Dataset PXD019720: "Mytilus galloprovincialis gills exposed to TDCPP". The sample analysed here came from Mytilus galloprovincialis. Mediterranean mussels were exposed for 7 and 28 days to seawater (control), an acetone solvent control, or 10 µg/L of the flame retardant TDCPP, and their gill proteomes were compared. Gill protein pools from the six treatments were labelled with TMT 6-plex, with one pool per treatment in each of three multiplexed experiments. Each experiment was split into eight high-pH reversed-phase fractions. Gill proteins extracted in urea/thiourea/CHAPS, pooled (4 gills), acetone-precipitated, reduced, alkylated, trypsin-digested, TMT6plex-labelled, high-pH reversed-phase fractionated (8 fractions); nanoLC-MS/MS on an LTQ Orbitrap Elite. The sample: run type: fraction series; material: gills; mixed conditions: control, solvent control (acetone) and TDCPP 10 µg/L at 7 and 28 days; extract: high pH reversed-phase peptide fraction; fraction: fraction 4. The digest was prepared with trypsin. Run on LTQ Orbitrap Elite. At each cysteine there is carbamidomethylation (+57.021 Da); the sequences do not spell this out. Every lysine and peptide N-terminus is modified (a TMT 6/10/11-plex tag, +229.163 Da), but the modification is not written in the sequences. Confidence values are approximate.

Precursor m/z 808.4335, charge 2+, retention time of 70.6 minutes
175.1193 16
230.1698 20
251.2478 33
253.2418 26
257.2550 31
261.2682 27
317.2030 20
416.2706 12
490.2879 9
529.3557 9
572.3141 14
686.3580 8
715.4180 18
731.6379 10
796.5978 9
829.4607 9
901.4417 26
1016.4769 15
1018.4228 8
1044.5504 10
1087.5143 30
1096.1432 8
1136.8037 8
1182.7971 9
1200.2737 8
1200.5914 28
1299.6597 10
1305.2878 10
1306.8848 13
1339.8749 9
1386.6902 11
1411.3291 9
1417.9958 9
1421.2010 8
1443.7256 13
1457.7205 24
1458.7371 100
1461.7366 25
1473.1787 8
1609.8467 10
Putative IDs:
- SVIADNTNPSAAAR (confidence 99%)
PTMs: only the fixed ones
Molecular formula: C64[13C]4H115N20[15N]O24
Precursor error: -0.2 ppm
Matched intensity: 36%
Taxon: Mytilus galloprovincialis
Residues whose order the peaks leave open: P9-A11
What each peak is: 1087.51 y11 | 1200.59 y12 | 901.44 y9 | 317.20 b1 | 230.17 intact tag | 715.42 b5 | 175.12 y1 | 1016.48 y10 | 572.31 y6 | 416.27 b2 | 1299.66 b11 | 1044.55 b8 | 829.46 b6 | 529.36 b3 | 686.36 y7